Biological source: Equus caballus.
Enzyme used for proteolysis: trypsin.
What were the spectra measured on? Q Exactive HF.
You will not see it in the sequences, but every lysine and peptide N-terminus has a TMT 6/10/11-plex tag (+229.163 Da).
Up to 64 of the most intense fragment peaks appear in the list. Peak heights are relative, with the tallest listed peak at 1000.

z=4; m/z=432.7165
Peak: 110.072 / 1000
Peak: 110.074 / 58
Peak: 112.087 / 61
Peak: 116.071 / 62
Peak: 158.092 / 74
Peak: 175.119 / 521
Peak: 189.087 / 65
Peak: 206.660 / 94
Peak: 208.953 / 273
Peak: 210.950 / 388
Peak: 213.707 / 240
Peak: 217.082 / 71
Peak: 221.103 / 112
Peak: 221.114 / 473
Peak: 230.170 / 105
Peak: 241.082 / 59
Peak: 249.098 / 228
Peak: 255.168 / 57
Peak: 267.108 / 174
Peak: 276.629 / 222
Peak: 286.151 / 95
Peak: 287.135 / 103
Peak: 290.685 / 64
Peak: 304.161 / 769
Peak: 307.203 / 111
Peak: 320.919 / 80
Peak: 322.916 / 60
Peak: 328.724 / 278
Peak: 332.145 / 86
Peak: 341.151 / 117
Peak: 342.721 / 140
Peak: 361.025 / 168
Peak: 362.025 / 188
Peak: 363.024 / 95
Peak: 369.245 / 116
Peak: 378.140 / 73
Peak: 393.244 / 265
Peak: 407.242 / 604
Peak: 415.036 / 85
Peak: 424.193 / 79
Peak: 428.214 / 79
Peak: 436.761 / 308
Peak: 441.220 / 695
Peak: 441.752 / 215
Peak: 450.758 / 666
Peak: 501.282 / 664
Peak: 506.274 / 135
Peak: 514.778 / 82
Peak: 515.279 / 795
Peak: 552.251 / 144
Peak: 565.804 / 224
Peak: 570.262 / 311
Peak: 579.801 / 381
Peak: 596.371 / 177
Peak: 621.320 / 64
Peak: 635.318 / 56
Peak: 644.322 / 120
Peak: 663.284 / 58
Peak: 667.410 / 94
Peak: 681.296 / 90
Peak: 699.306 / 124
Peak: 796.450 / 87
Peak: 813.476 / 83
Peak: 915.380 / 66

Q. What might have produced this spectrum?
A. RLNAESEEEHER (99%)

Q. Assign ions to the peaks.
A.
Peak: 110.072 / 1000 immonium H
Peak: 110.074 / 58 n/a
Peak: 112.087 / 61 immonium R-NH3
Peak: 116.071 / 62 n/a
Peak: 158.092 / 74 y1-NH3
Peak: 175.119 / 521 y1
Peak: 189.087 / 65 ES-CO internal
Peak: 206.660 / 94 n/a
Peak: 208.953 / 273 n/a
Peak: 210.950 / 388 n/a
Peak: 213.707 / 240 n/a
Peak: 217.082 / 71 ES internal
Peak: 221.103 / 112 n/a
Peak: 221.114 / 473 y3++
Peak: 230.170 / 105 cleaved tag
Peak: 241.082 / 59 n/a
Peak: 249.098 / 228 EH-H2O internal
Peak: 255.168 / 57 n/a
Peak: 267.108 / 174 EH internal
Peak: 276.629 / 222 y4-H2O++
Peak: 286.151 / 95 y2-H2O
Peak: 287.135 / 103 y2-NH3
Peak: 290.685 / 64 n/a
Peak: 304.161 / 769 y2
Peak: 307.203 / 111 b3++
Peak: 320.919 / 80 n/a
Peak: 322.916 / 60 n/a
Peak: 328.724 / 278 n/a
Peak: 332.145 / 86 n/a
Peak: 341.151 / 117 y5-H2O++
Peak: 342.721 / 140 b4++
Peak: 361.025 / 168 n/a
Peak: 362.025 / 188 n/a
Peak: 363.024 / 95 n/a
Peak: 369.245 / 116 n/a
Peak: 378.140 / 73 n/a
Peak: 393.244 / 265 n/a
Peak: 407.242 / 604 b5++
Peak: 415.036 / 85 n/a
Peak: 424.193 / 79 y3-NH3
Peak: 428.214 / 79 prec-H2O++++
Peak: 436.761 / 308 n/a
Peak: 441.220 / 695 y3
Peak: 441.752 / 215 b6-H2O++
Peak: 450.758 / 666 b6++
Peak: 501.282 / 664 n/a
Peak: 506.274 / 135 b7-H2O++
Peak: 514.778 / 82 n/a
Peak: 515.279 / 795 b7++
Peak: 552.251 / 144 y4-H2O
Peak: 565.804 / 224 n/a
Peak: 570.262 / 311 y4
Peak: 579.801 / 381 b8++
Peak: 596.371 / 177 b3-NH3
Peak: 621.320 / 64 n/a
Peak: 635.318 / 56 b9-H2O++
Peak: 644.322 / 120 b9++
Peak: 663.284 / 58 y11-NH3++
Peak: 667.410 / 94 b4-NH3
Peak: 681.296 / 90 y5-H2O
Peak: 699.306 / 124 y5
Peak: 796.450 / 87 b5-NH3
Peak: 813.476 / 83 b5
Peak: 915.380 / 66 y7

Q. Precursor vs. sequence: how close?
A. The deviation from the calculated m/z of 432.7182 is -3.9 ppm.

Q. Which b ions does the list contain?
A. b3, b4, b5, b6, b7, b8 and b9.

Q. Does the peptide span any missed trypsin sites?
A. The enzyme failed to cut after R1, giving a count of 1.